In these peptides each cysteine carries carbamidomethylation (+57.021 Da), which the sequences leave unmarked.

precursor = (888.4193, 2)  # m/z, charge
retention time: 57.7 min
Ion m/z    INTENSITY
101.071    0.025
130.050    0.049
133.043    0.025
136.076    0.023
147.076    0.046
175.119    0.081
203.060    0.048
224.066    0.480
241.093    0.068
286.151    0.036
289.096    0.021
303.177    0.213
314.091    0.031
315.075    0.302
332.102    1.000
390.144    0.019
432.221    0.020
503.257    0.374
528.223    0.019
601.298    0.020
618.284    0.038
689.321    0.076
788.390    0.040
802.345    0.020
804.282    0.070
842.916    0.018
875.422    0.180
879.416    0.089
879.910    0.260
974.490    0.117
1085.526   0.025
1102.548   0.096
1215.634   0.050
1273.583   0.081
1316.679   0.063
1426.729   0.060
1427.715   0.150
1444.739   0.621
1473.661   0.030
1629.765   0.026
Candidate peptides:
1. [Carbamyl]-QCQTLQVSVADAEQR - high
Mods: carbamylation on the N-terminus | Formula: C70H118N24O28S | Calculated monoisotopic mass: 1774.8268 Da | Error: -1.6 ppm | Explained intensity: 83%
Marked peaks: imm. Q 101.071, imm. C(cam) 133.043, y1+ 175.119, y2-NH3+ 286.151, int CQ 289.096, y2+ 303.177, b2-H2O+ 314.091, b2-NH3+ 315.075, b2+ 332.102, int CQT 390.144, y3+ 432.221, y4+ 503.257, y5+ 618.284, y6+ 689.321, y7+ 788.390, b6+ 802.345, y8+ 875.422, p-H2O++ 879.416, p-NH3++ 879.910, y9+ 974.490, y10-NH3+ 1085.526, y10+ 1102.548, y11+ 1215.634, b11+ 1273.583, y12+ 1316.679, y13-H2O+ 1426.729, y13-NH3+ 1427.715, y13+ 1444.739, b13+ 1473.661

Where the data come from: Species sampled: Homo sapiens. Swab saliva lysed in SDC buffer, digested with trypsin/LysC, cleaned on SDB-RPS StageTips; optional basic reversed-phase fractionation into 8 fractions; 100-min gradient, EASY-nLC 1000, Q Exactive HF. The sample: material: saliva; clinical group: healthy; fraction: 5. Digestion enzyme: trypsin. The peptide ions were fragmented by HCD.